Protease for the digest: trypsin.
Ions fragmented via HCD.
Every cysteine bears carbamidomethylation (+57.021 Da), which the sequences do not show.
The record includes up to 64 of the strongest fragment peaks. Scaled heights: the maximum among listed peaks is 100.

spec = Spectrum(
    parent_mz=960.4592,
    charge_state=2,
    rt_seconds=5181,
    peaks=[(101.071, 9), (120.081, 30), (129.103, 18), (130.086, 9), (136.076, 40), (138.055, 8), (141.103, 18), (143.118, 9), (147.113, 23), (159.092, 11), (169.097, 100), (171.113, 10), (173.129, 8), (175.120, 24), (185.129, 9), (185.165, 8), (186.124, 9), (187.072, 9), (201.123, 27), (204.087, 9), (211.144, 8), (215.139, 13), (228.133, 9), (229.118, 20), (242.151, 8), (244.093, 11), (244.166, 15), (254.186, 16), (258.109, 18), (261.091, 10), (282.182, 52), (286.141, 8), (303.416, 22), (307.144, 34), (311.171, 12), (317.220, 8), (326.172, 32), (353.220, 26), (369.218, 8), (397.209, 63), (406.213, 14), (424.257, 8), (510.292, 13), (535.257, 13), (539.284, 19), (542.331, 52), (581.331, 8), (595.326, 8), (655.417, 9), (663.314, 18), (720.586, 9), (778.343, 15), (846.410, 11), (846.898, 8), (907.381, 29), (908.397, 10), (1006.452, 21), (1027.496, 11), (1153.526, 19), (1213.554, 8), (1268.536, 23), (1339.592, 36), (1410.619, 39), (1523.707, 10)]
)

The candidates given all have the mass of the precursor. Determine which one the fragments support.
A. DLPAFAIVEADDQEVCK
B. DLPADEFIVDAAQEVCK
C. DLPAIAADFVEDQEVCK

Option C.

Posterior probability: 0.99
Ions assigned: y(1) at 147.113 | y(2) at 307.144 | y(3) at 406.213 | y(4) at 535.257 | y(5) at 663.314 | y(6) at 778.343 | y(7) at 907.381 | y(8) at 1006.452 | y(9) at 1153.526 | y(10) at 1268.536 | y(11) at 1339.592 | y(12) at 1410.619 | y(13) at 1523.707 | y(15)++ at 846.410 | b(2) at 229.118 | b(3) at 326.172 | b(4) at 397.209 | b(5) at 510.292 | b(6) at 581.331 | y(1)-H2O at 129.103 | y(1)-NH3 at 130.086 | a(2) at 201.123 | int(PA-CO) at 141.103 | int(PA) at 169.097 | int(AI) at 185.129 | int(AD) at 187.072 | int(LP) at 211.144 | int(DQ) at 244.093 | int(QE) at 258.109 | int(LPA) at 282.182 | int(PAIA) at 353.220 | int(PAIAA) at 424.257 | int(PAIAAD) at 539.284 | imm Q at 101.071 | imm F at 120.081